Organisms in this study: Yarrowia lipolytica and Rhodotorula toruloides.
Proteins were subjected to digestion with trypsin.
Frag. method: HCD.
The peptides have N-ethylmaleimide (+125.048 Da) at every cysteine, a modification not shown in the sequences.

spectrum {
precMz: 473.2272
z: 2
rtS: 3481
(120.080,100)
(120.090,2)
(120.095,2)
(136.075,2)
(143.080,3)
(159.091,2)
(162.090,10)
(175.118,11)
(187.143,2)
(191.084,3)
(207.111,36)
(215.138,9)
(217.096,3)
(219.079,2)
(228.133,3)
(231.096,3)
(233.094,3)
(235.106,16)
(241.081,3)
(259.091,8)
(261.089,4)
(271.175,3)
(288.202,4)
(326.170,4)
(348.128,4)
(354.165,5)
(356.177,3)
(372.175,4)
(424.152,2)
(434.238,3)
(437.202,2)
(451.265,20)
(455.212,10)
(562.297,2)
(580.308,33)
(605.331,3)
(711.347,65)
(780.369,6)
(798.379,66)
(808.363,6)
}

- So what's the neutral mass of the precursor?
  944.440 Da, obtained as 2 × (m/z − 1.00728).

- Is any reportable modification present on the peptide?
  Negative.

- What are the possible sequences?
  FSMEYLR
Est. probability: 0.99

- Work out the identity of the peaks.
  immonium F at 120.080 | immonium Y at 136.075 | y1 at 175.118 | internal SM-CO at 191.084 | a2 at 207.111 | b2-H2O at 217.096 | internal SM at 219.079 | internal ME-CO at 233.094 | b2 at 235.106 | internal ME at 261.089 | y2-NH3 at 271.175 | y2 at 288.202 | y5^2 at 356.177 | internal MEY at 424.152 | y3-NH3 at 434.238 | y3 at 451.265 | y4-H2O at 562.297 | y4 at 580.308 | y5 at 711.347 | y6-H2O at 780.369 | y6 at 798.379